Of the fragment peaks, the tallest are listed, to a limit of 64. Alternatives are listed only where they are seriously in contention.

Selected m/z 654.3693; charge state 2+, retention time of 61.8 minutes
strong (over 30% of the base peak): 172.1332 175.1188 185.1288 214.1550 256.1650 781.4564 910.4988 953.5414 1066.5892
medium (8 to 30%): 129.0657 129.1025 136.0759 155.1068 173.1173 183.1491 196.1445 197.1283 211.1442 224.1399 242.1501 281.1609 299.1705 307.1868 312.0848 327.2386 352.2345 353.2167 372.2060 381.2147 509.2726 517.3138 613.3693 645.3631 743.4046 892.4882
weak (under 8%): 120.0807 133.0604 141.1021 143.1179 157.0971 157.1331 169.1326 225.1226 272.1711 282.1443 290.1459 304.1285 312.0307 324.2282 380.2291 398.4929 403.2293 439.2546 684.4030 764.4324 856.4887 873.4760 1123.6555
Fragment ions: y1 (175.1188), y2 (290.1459), y3 (403.2293), y5 (613.3693), y6 (684.4030), y7 (781.4564), y8 (910.4988), y10 (1066.5892), b2 (242.1501), b3 (299.1705), y7-NH3 (764.4324), y8-H2O (892.4882), b2-H2O (224.1399), b2-NH3 (225.1226), b3-H2O (281.1609), b3-NH3 (282.1443), b4-H2O (380.2291), b4-NH3 (381.2147), b5-H2O (509.2726), a2 (214.1550), precursor-H2O^2 (645.3631), int. GV-CO (129.1025), int. GV (157.0971), int. PL-CO (183.1491), int. PL (211.1442), int. PLL (324.2282), int. PLLD (439.2546)
Peptide candidates:
* QIGVEPAPLLDR (0.99)
Modifications: none
Error: -0.3 ppm
Matched intensity: 50%
Bond coverage: 9 of 11
Protein match: Phosphodiesterase (PTSG_02911, F2U3P6)
Protein positions: 769-780
Residues the ladder does not order: Q1-I2, P8-L9

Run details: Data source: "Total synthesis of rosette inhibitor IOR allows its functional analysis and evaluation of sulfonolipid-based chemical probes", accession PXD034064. Digestion: trypsin.